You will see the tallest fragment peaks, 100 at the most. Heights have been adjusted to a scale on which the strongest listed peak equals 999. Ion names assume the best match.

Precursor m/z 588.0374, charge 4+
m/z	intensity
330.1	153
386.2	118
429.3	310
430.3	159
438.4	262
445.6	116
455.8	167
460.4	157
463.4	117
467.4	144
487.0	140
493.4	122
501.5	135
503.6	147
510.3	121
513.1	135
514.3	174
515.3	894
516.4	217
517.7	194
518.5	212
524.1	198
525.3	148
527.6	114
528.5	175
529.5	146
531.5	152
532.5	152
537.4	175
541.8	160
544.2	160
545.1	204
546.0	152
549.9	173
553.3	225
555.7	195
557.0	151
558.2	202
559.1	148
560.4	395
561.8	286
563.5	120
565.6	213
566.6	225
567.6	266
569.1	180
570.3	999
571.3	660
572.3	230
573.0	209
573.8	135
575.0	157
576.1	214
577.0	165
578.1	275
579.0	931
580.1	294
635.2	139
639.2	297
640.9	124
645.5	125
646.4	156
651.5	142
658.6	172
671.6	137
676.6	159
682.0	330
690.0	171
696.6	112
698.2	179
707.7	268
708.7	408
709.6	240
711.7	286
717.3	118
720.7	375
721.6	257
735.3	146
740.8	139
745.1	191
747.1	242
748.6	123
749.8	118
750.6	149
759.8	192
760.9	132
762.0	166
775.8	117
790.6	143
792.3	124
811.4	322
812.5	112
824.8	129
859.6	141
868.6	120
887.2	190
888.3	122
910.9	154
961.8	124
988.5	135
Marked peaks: b3 or y3-NH3 (330.1); b4 (429.3); y5 (515.3); y5 M+1 (516.4); b12^2 (658.6); b13^2 (708.7); y13^2 (720.7); b8 (811.4); b8 M+1 (812.5); b16^2 (868.6)
Potential peptides: {"SELVPGDIVYIETGDM[Oxidation]VPADGR": "99%"}
PTMs: oxidation on M16
Elemental formula: C101H161N25O37S
Calculated monoisotopic mass: 2348.1206 Da
Precursor error: -0.0 ppm
Share of listed intensity explained: 15%
Bonds covered: 7 of 21
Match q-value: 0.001
Measured neutral mass: 2348.120 Da
Order taken from the database: S1-V4, P5-I8, Y10-E12, G14-M16, P18-R22

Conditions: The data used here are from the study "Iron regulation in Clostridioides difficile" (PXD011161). The sample derives from Clostridioides difficile 050-P50-2011. Sample conditions: material: cells (cytoplasmic proteome); genotype: wild type; treatment: high iron; dose: 15 µM iron; time: exponential growth phase; medium: Clostridium difficile minimal medium (CDMM). Digestion was done with trypsin. The fragmentation method was CID, and the measurements were made on LTQ Orbitrap Elite. MS2 resolution: low (0.5 m/z tolerance).